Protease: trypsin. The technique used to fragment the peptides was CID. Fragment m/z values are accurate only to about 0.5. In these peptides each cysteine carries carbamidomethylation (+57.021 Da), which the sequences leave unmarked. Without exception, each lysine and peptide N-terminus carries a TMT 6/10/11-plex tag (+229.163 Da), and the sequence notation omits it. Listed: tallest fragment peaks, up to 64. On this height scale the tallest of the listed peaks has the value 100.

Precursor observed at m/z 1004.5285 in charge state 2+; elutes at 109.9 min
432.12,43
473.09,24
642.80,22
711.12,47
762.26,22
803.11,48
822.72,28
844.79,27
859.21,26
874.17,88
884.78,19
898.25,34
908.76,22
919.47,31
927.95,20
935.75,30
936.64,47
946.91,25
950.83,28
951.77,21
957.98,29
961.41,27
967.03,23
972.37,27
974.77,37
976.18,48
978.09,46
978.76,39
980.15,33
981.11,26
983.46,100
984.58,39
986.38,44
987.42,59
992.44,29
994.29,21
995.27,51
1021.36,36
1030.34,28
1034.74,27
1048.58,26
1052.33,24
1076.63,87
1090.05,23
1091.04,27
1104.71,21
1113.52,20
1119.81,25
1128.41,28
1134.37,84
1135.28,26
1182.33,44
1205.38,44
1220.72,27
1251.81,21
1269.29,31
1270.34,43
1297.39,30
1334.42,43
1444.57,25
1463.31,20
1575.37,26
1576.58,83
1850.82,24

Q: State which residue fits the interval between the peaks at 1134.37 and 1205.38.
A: The spacing comes out at 71.01. That corresponds to alanine (A), residue mass 71.04.

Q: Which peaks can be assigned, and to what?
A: y4 = 711.12 | y6 +LY = 987.42 | y7 +F = 1134.37 | y8 +A = 1205.38 | y9 +E = 1334.42 | y11 +LE = 1576.58 | b2 +SD = 432.12 | b5 +LEE = 803.11 | b7 +AF = 1021.36 | b9 +LY = 1297.39 | b10 +F = 1444.57 | b6 or y5 = 874.17 | p-H2O²⁺ = 995.27 | y7 iso1 = 1135.28

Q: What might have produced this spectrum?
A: SDLEEAFLYFMGK [99%]

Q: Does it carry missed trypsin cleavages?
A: Missed sites: 0.

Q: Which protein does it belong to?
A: ADP-dependent glucokinase (Adpgk, Q8VDL4), residues 113 to 125.